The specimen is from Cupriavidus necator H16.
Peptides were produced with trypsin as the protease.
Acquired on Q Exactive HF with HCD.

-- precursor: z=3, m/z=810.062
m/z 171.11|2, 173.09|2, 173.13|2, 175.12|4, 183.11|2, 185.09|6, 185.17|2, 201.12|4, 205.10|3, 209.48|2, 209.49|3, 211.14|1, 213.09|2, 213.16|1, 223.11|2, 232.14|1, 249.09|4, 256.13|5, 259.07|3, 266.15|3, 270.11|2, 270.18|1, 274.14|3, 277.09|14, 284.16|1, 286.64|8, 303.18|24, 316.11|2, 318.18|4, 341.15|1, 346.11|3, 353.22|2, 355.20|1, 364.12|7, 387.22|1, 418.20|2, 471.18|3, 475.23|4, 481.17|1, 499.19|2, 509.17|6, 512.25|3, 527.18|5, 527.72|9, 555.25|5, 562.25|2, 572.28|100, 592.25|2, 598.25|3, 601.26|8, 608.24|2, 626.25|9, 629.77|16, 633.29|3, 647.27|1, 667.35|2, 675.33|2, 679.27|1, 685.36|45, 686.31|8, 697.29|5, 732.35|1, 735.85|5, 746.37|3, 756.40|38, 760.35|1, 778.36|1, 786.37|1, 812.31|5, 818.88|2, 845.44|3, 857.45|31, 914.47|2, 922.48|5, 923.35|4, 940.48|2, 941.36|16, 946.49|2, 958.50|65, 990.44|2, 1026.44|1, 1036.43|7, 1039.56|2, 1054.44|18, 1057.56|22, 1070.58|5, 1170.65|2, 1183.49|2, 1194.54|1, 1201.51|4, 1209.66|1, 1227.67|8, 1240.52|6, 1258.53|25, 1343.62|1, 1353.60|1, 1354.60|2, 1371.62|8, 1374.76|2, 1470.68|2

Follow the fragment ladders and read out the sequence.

The 3+ precursor at m/z 810.062 corresponds to a neutral mass of 2427.164 Da.

y series, C-terminal residue first, counted from water plus a proton (19.018):
y1 175.12: +156.10 = R
y2 232.14: +57.02 = G
y3 303.18: +71.04 = A
y4 418.20: +115.02 = D
y5 475.23: +57.03 = G
y6 572.28: +97.05 = P
y7 685.36: +113.08 = L/I
y8 756.40: +71.04 = A
y9 857.45: +101.05 = T
y10 958.50: +101.05 = T
y11 1057.56: +99.06 = V
y12 1170.65: +113.09 = L/I
y13 1227.67: +57.02 = G
The gap from the last y ion to the whole peptide (MH+) is 1200.50, which corresponds to unidentified residues

b ions, from the N-terminus, starting at a proton (1.007):
b2 277.09: +276.08 = a gap that could be E + M(+15.99)
b3 364.12: +87.03 = S
b4 527.18: +163.06 = Y
b5 626.25: +99.07 = V
b6 697.29: +71.04 = A
b7 812.31: +115.02 = D
b8 941.36: +129.05 = E
b9 1054.44: +113.08 = L/I
b10 1201.51: +147.07 = F
b11 1258.53: +57.02 = G
b12 1371.62: +113.09 = L/I
b13 1470.68: +99.06 = V

Partial sequence: [276.08 Da]SYVADELFGLVTTALPGDAGR. I and L are not distinguished.

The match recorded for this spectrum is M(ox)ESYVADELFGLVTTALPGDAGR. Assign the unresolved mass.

M(ox)E weighs 276.078, for the gap of 276.08.
Calculated mass 2427.163 Da; observed 2427.164 Da.

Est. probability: 0.99
Fragment assignments:
internal VA: 171.11
internal TA: 173.09
internal VT-CO: 173.13
y1: 175.12
internal VT-H2O: 183.11
internal LV-CO: 185.17
internal VT: 201.12
internal FG: 205.10
internal LP: 211.14
b2-CH4SO: 213.09
internal LV: 213.16
y2: 232.14
a2: 249.09
internal TTA-H2O: 256.13
b2-H2O: 259.07
internal PGD: 270.11
internal GLV: 270.18
internal TTA: 274.14
b2: 277.09
y6^2+: 286.64
y3: 303.18
internal ADE: 316.11
internal LFG: 318.18
internal PGDA: 341.15
b3-H2O: 346.11
b3: 364.12
internal TTAL: 387.22
y4: 418.20
y5: 475.23
a4: 499.19
b4-H2O: 509.17
b4: 527.18
y6-NH3: 555.25
b5-CH4SO: 562.25
y6: 572.28
a5: 598.25
b5-H2O: 608.24
b5: 626.25
b6-CH4SO: 633.29
y7-H2O: 667.35
b6-H2O: 679.27
y7: 685.36
b6: 697.29
y8: 756.40
b7: 812.31
y9: 857.45
b8-H2O: 923.35
y10-H2O: 940.48
b8: 941.36
y10: 958.50
b9-CH4SO: 990.44
a9: 1026.44
b9-H2O: 1036.43
y11-H2O: 1039.56
b9: 1054.44
y11: 1057.56
y12: 1170.65
b10-H2O: 1183.49
b10: 1201.51
y13-H2O: 1209.66
y13: 1227.67
b11-H2O: 1240.52
b11: 1258.53
a12: 1343.62
b12-H2O: 1353.60
b12-H2O isotope: 1354.60
b12: 1371.62
b13: 1470.68